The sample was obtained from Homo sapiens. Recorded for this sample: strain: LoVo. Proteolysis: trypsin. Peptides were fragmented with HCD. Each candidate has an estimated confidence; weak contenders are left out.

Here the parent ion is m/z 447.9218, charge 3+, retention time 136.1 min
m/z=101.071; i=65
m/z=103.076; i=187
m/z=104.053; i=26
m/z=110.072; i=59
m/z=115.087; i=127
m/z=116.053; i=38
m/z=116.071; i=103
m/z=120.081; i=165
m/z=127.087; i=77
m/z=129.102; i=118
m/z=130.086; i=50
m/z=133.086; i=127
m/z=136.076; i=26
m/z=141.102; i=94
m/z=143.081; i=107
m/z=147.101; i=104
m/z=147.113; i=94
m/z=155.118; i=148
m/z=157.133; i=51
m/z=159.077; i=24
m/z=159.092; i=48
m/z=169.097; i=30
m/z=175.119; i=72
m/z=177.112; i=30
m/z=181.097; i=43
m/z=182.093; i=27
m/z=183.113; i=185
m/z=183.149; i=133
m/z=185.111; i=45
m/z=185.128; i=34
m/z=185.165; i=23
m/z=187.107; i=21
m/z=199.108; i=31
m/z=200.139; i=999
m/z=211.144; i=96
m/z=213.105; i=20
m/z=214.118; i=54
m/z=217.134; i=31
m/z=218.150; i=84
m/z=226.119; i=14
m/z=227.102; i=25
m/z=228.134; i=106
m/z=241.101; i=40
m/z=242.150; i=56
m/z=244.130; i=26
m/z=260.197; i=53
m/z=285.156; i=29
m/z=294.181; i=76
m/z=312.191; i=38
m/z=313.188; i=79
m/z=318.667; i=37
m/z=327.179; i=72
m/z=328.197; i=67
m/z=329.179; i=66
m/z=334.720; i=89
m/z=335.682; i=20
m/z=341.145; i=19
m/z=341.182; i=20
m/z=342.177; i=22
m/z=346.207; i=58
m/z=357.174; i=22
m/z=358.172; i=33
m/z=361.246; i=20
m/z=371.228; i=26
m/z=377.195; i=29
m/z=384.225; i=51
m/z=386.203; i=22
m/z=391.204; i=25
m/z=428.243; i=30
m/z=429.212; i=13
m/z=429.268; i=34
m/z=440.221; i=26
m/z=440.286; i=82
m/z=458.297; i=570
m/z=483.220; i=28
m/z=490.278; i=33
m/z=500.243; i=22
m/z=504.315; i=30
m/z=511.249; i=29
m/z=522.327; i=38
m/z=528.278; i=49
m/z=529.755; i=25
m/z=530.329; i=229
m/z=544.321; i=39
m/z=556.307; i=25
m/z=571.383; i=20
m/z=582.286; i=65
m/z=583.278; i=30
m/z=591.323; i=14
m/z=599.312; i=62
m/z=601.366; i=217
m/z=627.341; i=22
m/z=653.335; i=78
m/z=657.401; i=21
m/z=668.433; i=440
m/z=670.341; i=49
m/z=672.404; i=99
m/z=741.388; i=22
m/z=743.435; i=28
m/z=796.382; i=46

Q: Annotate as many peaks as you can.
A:
101.071,Imm-Q
115.087,a1
129.102,y1-H2O
130.086,y1-NH3
143.081,b1
147.113,y1
200.139,y2-H2O
214.118,internal AAA
218.150,y2
285.156,internal AAAA
313.188,internal ALQ
328.197,y3-H2O
329.179,y3-NH3
335.682,b7²⁺
346.207,y3
384.225,internal AALQ
386.203,b3
511.249,b5-NH3
528.278,b5
530.329,y5
582.286,b6-NH3
599.312,b6
601.366,y6
672.404,y7
741.388,b8
743.435,y8

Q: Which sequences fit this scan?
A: (+43.01)-VDKAAAAAAALQAK
Chance of being right: 99%
Could also be: none found